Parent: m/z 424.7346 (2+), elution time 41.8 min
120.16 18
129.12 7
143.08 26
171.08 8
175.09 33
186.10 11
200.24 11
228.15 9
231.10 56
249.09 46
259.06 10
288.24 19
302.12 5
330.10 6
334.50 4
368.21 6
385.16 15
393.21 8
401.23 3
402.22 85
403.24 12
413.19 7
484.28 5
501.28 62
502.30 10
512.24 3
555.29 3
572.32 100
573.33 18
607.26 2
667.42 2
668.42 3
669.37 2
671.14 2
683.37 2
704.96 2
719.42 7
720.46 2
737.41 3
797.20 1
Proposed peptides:
  EFAVNLR (prob. 99%)
Chemical formula: C38H61N11O11
From protein: Cullin-9 (Cul9, Q80TT8)
Protein positions: 2312-2318
Organism: Mus musculus
Observed mass: 847.455 Da
Order not fixed by the main ion series: none
Identified fragments:
y5: 572.32
y3: 402.22
y4: 501.28
a2: 249.09
y1: 175.09
y2: 288.24
imm F: 120.16
y5 isotope: 573.33
y3-17: 385.16
y3 isotope: 403.24
b2-18: 259.06
y4 isotope: 502.30
y6: 719.42
b3-18: 330.10
y4-17: 484.28
y5-17: 555.29
y6 isotope: 720.46

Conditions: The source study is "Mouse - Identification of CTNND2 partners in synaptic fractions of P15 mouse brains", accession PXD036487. The sample derives from Mus musculus. Experimental condition: strain: Swiss; material: brain synaptic membrane fraction; time: postnatal day 15. Peptides were generated by digestion with trypsin. Precursors were fragmented using HCD; instrument: Orbitrap Fusion. Fragment m/z values are accurate only to about 0.5.